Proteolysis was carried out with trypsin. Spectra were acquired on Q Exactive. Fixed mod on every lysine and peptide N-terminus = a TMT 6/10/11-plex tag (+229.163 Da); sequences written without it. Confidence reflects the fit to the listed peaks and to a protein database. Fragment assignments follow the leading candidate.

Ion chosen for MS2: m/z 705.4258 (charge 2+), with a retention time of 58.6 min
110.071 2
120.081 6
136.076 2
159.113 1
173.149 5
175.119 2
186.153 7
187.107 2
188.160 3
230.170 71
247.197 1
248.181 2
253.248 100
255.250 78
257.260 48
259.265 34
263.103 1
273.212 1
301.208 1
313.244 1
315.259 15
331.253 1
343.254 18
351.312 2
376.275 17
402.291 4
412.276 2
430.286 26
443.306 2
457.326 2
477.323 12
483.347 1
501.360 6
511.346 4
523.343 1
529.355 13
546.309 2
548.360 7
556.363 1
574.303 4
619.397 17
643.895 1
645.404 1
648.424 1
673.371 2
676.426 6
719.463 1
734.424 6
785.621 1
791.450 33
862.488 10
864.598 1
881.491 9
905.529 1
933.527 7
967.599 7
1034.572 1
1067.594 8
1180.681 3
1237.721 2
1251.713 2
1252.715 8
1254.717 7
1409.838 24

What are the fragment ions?
F immonium 120.08; whole tag 230.17; a1 315.26; b1 343.25; y1 376.28; a2 402.29; b2-H2O 412.28; b2 430.29; y2 477.32; a3 501.36; b3-H2O 511.35; b3 529.36; y3 548.36; y4 619.40; a4 648.42; b4 676.43; y5 734.42; b5 791.45; b6 862.49; y6 881.49; a7 905.53; b7 933.53; b8 1034.57; y8 1067.59; parent 1409.84

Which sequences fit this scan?
LSVFDAATK
P(correct): 0.99

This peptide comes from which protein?
Aconitate hydratase (KIW84_024425, A0A9D4YK54, Pisum sativum), residues 756 to 764.